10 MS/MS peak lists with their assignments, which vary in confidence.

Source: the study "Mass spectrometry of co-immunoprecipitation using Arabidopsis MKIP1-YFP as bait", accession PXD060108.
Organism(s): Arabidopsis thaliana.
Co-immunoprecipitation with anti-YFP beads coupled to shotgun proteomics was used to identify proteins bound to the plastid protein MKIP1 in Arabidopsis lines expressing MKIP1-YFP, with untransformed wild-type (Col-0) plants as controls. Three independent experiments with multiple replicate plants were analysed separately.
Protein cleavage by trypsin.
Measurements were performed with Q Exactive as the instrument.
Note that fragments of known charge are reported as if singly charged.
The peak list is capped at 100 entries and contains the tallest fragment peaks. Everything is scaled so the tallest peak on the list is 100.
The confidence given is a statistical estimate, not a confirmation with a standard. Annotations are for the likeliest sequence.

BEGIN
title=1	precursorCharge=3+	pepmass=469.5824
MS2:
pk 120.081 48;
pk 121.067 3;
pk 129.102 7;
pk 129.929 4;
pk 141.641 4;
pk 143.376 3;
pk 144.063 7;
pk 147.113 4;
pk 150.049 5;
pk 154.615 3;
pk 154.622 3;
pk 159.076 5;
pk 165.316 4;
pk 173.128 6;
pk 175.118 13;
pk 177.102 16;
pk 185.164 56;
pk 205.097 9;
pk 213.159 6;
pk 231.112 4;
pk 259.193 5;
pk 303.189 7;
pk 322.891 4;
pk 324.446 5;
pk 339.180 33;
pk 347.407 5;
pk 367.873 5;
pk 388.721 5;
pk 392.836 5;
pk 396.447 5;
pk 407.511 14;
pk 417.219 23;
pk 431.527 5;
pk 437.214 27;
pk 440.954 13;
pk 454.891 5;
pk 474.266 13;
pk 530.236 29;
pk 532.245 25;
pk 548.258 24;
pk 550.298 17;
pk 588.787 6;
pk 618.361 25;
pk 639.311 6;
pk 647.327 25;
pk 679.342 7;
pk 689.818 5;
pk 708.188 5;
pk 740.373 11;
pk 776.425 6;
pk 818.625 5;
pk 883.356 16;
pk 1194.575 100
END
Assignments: 175.118 y1 +R | 417.219 y3 +QN | 532.245 y4 +D | 883.356 y7 +D[Cation:Ca]VV | 548.258 y9 2+ +IV | 1194.575 y10 +V | 647.327 y11 2+ +V | 213.159 b2 +LV | 776.425 b7 | 588.787 y10-H2O 2+ | 185.164 a2
Putative peptide: LVVIVDVVDQNR and a calcium ion in place of two protons (+37.947 Da), position not fixed by the fragments
Match confidence: strong

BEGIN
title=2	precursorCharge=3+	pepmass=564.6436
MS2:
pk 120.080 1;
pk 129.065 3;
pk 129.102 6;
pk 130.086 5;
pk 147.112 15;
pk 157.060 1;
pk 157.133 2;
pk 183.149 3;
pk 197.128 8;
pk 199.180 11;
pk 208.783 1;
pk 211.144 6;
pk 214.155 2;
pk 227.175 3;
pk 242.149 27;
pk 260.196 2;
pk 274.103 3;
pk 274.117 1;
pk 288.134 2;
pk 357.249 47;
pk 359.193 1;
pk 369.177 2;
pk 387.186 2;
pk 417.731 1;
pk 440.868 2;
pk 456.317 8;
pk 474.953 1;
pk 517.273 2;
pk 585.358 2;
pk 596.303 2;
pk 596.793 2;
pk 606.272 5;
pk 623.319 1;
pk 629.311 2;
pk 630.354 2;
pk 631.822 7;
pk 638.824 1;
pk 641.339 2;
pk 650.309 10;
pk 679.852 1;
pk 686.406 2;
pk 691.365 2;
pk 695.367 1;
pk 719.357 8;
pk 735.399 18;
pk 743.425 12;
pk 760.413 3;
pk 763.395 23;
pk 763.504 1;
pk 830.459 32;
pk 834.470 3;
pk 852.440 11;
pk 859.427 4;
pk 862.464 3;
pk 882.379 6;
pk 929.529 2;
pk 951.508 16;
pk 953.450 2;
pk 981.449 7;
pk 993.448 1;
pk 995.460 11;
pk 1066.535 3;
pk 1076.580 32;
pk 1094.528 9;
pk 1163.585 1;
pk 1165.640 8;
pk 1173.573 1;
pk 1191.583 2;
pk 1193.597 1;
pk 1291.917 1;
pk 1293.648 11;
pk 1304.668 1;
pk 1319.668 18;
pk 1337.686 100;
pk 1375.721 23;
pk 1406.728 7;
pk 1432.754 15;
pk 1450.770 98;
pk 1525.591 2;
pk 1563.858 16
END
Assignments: 147.112 y1 +K | 260.196 y2 +I | 357.249 y3 +P | 456.317 y4 +V | 585.358 y5 +E | 686.406 y6 +T | 743.425 y7 +G | 830.459 y8 +S | 929.529 y9 +V | 1337.686 y13 | 1450.770 y14 +I | 1563.858 y15 +I | 129.065 b2 +GA | 242.149 b3 +I | 650.309 b7 | 763.395 b8 +I | 862.464 b9 +V | 129.102 y1-H2O | 130.086 y1-NH3 | 1319.668 y13-H2O | 214.155 a3 | 735.399 a8 | 834.470 a9 | 183.149 internal PI-CO | 197.128 internal VP | 199.180 internal II-CO | 211.144 internal PI | 227.175 internal II | 387.186 internal GTEV
Putative peptide: GAIIGDTIVSGTEVPIK with a sodium ion in place of a proton (+21.982 Da); the site is not settled
Match confidence: strong

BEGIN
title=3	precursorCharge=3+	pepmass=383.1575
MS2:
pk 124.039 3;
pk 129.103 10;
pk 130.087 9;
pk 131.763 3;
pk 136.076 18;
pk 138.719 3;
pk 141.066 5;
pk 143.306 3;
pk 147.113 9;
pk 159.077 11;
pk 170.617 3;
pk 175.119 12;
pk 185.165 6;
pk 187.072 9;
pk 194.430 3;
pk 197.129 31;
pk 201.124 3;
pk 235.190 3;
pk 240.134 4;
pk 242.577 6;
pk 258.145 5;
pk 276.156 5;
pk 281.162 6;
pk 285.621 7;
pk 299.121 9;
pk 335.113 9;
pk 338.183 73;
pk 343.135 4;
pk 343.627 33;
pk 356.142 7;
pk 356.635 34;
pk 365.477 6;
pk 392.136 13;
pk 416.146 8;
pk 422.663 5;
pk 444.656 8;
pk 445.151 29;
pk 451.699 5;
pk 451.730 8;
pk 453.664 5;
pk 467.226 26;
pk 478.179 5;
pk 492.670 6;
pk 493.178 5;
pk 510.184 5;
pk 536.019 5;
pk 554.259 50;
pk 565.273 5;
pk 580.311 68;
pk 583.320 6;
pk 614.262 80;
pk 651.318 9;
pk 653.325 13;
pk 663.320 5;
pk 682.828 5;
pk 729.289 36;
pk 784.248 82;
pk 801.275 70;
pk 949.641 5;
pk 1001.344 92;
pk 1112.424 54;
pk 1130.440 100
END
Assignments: 147.113 y1 +K | 276.156 y2 +E | 453.664 y8 2+ | 801.275 b7 | 129.103 y1-H2O | 130.087 y1-NH3 | 258.145 y2-H2O | 416.146 y7-H2O 2+ | 444.656 y8-H2O 2+ | 445.151 y8-NH3 2+ | 281.162 b3-H2O | 784.248 b7-NH3 | 136.076 immonium Y
Putative peptide: QIGAYDDAEK with a calcium ion in place of two protons (+37.947 Da) (unlocalised)
Match confidence: very weak

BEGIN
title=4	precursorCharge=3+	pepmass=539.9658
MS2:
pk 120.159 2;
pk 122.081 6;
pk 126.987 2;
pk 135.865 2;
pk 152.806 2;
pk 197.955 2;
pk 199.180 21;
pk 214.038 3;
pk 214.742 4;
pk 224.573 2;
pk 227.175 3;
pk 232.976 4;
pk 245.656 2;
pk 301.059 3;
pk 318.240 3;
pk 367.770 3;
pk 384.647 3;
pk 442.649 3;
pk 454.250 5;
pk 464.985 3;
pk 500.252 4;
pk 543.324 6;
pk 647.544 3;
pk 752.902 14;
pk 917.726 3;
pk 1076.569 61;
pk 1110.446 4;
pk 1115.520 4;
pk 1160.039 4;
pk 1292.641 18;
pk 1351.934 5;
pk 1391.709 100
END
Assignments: 543.324 y5 | 1076.569 y10 | 1292.641 y12 +TD | 1391.709 y13 +V | 752.902 y14 2+ +L | 227.175 b2 +IL | 199.180 a2
Putative peptide: ILVTDPDSVLGPLTR with a sodium ion in place of a proton (+21.982 Da); the site is not settled
Match confidence: weak

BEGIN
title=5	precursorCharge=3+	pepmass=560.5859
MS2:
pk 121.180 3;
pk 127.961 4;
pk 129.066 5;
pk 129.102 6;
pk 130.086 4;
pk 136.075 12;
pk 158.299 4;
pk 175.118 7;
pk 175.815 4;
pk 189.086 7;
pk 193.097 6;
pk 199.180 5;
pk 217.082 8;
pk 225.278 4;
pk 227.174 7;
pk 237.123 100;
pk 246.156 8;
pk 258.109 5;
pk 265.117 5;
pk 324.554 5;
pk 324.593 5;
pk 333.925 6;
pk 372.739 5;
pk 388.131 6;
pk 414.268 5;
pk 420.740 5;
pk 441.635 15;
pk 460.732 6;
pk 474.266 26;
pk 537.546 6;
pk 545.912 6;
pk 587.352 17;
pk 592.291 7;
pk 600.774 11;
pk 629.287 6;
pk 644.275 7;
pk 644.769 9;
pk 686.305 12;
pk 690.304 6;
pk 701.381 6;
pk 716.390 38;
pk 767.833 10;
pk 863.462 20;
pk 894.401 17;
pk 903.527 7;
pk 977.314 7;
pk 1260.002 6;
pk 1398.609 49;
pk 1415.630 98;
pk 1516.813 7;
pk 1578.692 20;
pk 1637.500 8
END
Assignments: no assignments
Putative peptide: no confident match

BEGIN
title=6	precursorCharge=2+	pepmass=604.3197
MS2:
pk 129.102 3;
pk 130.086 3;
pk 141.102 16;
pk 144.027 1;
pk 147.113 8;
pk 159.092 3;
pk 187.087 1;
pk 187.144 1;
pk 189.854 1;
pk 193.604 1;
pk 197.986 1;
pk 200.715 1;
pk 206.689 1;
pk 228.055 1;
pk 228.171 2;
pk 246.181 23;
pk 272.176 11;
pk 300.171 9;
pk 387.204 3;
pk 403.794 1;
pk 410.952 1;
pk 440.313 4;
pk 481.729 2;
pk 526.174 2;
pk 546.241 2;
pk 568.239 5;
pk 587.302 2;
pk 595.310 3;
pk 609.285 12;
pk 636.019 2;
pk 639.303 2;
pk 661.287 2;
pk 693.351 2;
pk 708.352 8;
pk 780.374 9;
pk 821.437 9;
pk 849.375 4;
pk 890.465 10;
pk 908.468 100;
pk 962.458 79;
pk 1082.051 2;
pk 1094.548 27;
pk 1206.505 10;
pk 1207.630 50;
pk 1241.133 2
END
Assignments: 147.113 y1 +K | 246.181 y2 +V | 609.285 y5 +PE[Cation:Na]D | 708.352 y6 +V | 821.437 y7 +L | 908.468 y8 +S | 1094.548 y9 +W | 300.171 b2 +LW | 387.204 b3 +S | 962.458 b8 | 129.102 y1-H2O | 130.086 y1-NH3 | 228.171 y2-H2O | 890.465 y8-H2O | 272.176 a2 | 595.310 p-H2O 2+ | 1207.630 p | 159.092 immonium W
Putative peptide: LWSLVPEDVK and a sodium ion in place of a proton (+21.982 Da), position not fixed by the fragments
Match confidence: strong

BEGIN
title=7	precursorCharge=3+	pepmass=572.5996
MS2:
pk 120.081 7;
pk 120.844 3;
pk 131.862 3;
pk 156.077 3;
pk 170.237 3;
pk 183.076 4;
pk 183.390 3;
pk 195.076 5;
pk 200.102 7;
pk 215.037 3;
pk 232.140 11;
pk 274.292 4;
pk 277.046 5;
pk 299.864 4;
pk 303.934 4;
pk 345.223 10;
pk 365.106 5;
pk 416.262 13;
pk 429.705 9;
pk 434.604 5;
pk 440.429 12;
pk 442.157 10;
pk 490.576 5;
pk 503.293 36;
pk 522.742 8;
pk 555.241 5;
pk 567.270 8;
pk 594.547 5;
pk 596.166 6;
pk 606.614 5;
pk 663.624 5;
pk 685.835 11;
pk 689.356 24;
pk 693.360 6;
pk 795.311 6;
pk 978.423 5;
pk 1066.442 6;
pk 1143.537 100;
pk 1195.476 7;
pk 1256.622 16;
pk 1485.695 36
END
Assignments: 232.140 y2 +GR | 345.223 y3 +I | 416.262 y4 +A | 503.293 y5 +S | 689.356 y7 +GE | 522.742 y10 2+ +AD[Cation:Na]F | 1143.537 y11 +V | 1256.622 y12 +I | 685.835 y13 2+ +N | 1485.695 y14 +D | 442.157 b4-H2O | 555.241 b5-H2O | 1066.442 b10-H2O | 1195.476 b11-H2O | 120.081 immonium F
Putative peptide: ETDNIVADFGESAIGR with a sodium ion in place of a proton (+21.982 Da); the site is not settled
Match confidence: strong

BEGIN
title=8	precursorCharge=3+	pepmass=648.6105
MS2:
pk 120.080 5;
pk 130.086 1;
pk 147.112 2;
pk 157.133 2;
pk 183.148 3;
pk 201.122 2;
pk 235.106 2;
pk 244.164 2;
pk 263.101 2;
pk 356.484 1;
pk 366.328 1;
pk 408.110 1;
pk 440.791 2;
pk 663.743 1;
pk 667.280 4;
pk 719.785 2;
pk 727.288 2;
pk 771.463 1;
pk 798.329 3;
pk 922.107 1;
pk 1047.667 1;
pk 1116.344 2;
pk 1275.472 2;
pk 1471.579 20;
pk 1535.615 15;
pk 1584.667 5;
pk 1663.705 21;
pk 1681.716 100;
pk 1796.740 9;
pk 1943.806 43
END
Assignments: 147.112 y1 +K | 1471.579 y14 | 1584.667 y15 +I | 1681.716 y16 +P | 1796.740 y17 +D | 263.101 b2 +FD | 130.086 y1-NH3 | 727.288 y14-H2O 2+ | 1663.705 y16-H2O | 235.106 a2 | 1943.806 p | 120.080 immonium F
Putative peptide: FDPIGQGEGGEVELESDK with a calcium ion in place of two protons (+37.947 Da); the site is not settled
Match confidence: weak

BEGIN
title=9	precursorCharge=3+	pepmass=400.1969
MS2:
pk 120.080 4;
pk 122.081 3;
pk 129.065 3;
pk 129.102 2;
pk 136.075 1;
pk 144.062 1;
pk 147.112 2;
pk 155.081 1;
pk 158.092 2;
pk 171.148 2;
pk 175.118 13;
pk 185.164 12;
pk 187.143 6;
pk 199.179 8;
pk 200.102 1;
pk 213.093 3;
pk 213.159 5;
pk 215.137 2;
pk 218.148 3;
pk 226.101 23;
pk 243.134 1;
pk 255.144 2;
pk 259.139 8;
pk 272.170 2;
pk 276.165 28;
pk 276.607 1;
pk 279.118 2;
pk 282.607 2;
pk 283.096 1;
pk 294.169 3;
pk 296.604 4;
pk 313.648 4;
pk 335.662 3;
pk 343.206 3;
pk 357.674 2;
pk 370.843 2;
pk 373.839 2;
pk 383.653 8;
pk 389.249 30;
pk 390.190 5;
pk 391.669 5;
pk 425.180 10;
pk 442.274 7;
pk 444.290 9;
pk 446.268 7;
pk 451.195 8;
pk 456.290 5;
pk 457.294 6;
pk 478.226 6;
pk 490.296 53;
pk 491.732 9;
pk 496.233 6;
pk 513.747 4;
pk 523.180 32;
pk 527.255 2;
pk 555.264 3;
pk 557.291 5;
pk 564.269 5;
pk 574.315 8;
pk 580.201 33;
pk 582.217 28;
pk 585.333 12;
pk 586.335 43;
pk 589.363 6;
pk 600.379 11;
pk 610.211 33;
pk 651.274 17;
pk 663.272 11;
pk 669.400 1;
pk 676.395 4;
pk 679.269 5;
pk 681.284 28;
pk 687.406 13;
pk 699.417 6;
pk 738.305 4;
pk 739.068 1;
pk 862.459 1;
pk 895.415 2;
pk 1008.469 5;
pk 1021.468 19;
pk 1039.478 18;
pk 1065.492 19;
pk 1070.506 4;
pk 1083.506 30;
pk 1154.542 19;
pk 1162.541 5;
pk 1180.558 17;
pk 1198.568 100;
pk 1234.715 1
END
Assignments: 175.118 y1 +R | 276.165 y2 +T | 389.249 y3 +I | 490.296 y4 +T | 589.363 y5 +V | 676.395 y6 +S | 1070.506 y10 | 564.269 y11 2+ +G | 129.065 b2 +AG | 200.102 b3 +A | 523.180 b6 +LGD[Cation:Ca] | 610.211 b7 +S | 158.092 y1-NH3 | 259.139 y2-NH3 | 555.264 y11-H2O 2+ | 582.217 a7 | 1198.568 p
Putative peptide: AGALGDSVTITR with a calcium ion in place of two protons (+37.947 Da); the site is not settled
Match confidence: strong

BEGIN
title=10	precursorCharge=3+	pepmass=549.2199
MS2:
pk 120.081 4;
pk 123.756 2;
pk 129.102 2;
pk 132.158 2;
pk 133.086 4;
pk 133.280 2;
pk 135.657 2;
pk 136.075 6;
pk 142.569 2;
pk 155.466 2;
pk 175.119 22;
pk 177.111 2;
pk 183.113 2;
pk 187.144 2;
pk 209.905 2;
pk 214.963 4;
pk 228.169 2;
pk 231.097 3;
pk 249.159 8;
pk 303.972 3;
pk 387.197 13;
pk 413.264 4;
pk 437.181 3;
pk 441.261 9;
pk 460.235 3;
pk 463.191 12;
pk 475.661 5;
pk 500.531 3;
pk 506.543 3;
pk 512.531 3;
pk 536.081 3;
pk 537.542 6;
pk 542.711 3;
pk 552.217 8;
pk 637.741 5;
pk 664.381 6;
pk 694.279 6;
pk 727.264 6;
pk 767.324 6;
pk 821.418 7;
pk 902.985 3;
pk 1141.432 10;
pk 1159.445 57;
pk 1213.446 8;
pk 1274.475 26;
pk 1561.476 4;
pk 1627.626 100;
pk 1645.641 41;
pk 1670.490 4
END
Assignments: 175.119 y1 +R | 387.197 y3 +PD | 1159.445 y9 | 1274.475 y10 +D | 637.741 y10 2+ | 694.279 y11 2+ +L | 463.191 y11 3+ | 542.711 y8-H2O 2+ | 1141.432 y9-H2O | 231.097 a2 | 1645.641 p | 136.075 immonium Y
Putative peptide: EELDGWAEQYPDR with a calcium ion in place of two protons (+37.947 Da) (unlocalised)
Match confidence: very weak